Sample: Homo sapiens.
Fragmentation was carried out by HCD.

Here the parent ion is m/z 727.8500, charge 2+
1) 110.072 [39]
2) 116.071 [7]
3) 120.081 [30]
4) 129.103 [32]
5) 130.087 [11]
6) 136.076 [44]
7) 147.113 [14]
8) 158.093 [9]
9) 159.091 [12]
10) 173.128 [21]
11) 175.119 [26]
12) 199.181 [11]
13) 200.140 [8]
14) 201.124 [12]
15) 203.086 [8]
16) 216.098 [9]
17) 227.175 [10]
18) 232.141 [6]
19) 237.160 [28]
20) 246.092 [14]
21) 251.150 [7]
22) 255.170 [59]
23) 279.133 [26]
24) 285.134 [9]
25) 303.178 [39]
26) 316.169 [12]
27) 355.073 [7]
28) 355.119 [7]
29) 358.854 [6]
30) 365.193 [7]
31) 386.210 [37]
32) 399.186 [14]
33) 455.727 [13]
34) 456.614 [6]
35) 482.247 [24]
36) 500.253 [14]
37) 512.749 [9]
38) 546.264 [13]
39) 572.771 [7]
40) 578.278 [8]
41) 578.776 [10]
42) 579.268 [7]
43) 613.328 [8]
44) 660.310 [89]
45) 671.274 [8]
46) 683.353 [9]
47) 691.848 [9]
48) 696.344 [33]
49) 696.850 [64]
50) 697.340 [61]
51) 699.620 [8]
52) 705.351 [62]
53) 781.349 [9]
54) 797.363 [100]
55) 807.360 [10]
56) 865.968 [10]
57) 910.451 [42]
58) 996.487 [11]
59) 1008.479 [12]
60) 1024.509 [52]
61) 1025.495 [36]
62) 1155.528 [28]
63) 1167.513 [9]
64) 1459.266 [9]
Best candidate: R[Deamidated]AAMNLHNNEAGR
Match confidence: 0.90
Other contenders: none
Formula: C57H95N23O20S; Precursor mass error: +0.7 ppm; Share of listed intensity explained: 37%; From protein: Protein Wnt-8b (WNT8B, Q93098); Organism: Homo sapiens; Precursor neutral mass: 1453.685 Da
Fragment ions:
* 175.12 = y1
* 232.14 = y2
* 303.18 = y3
* 546.26 = y5
* 660.31 = y6
* 797.36 = y7
* 399.19 = y7++
* 910.45 = y8
* 455.73 = y8++
* 1024.51 = y9
* 512.75 = y9++
* 1155.53 = y10
* 578.28 = y10++
* 158.09 = y1-NH3
* 365.19 = internal NLH
* 110.07 = H immonium
* 578.78 = y10++ isotope